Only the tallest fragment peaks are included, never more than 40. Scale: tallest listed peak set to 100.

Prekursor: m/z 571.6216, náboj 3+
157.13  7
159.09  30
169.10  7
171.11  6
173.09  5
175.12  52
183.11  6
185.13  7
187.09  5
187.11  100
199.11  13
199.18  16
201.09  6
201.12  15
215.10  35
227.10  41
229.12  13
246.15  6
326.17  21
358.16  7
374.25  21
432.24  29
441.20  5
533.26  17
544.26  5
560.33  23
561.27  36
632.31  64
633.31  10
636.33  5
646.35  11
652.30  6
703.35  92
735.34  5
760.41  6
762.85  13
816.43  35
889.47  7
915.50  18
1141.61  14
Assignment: DVLDEPEVLAAEWAR [0.99]
Modified residues: none | Theoretical neutral mass: 1711.8417 Da | Explained intensity: 79% | Precursor neutral mass: 1711.843 Da | Stretches of unproven order: D1-V2, L3-E5, P6-E7
Peaks accounted for: 157.13 LA-28 internal; 159.09 immonium W; 173.09 AE-28 internal; 175.12 y1; 185.13 LA internal; 187.11 a2; 199.11 EP-28 internal; 201.09 AE internal; 201.12 LD-28 internal; 215.10 b2; 227.10 EP internal; 229.12 LD internal; 246.15 y2; 326.17 PEV internal; 358.16 LDE internal; 432.24 y3; 544.26 y4-17; 561.27 y4; 632.31 y5; 703.35 y6; 816.43 y7; 915.50 y8; 1141.61 y10

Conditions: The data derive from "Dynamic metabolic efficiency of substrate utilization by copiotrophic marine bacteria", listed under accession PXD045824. Species listed for the study: Alteromonas macleodii and Ruegeria pomeroyi DSS-3. Conditions of this sample: strain: DSS-3; material: cells; medium: acetate. Digested with trypsin. The data come from Orbitrap Fusion.